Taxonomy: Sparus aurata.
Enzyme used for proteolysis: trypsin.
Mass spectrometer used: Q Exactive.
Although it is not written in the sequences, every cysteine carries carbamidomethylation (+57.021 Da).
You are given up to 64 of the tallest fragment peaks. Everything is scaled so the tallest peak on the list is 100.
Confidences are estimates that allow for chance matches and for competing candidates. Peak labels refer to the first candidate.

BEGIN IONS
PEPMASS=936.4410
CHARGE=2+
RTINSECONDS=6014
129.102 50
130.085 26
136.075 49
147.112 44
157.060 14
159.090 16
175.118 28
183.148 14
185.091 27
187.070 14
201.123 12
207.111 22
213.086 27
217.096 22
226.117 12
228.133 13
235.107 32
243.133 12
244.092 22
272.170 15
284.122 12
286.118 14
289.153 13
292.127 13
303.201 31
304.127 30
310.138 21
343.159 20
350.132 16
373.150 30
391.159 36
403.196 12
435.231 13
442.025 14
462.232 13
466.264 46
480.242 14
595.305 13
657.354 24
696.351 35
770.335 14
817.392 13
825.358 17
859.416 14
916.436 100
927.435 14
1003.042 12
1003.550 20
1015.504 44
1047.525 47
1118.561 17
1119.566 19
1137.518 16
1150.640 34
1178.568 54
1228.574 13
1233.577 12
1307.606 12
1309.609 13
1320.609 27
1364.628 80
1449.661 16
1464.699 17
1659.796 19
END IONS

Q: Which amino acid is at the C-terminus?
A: K, lysine.

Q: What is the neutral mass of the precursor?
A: With 1.00728 as the proton mass, (m/z − 1.00728) × 2 = 1870.867 Da.

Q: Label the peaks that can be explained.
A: 147.112 [y1 +K], 303.201 [y3 +GV], 466.264 [y4 +Y], 595.305 [y5 +E], 696.351 [y6 +T], 859.416 [y7 +Y], 916.436 [y8 +G], 1015.504 [y9 +V], 1178.568 [y10 +Y], 1307.606 [y11 +E], 1364.628 [y12 +G], 235.107 [b2 +FS], 129.102 [y1-H2O], 130.085 [y1-NH3], 217.096 [b2-H2O], 304.127 [b3-H2O], 391.159 [b4-H2O], 207.111 [a2], 927.435 [parent-H2O++], 187.070 [internal-GE], 350.132 [internal-GEY], 136.075 [immonium Y]

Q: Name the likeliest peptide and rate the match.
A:
* FSSSVGEYVGYTEYGVK 99%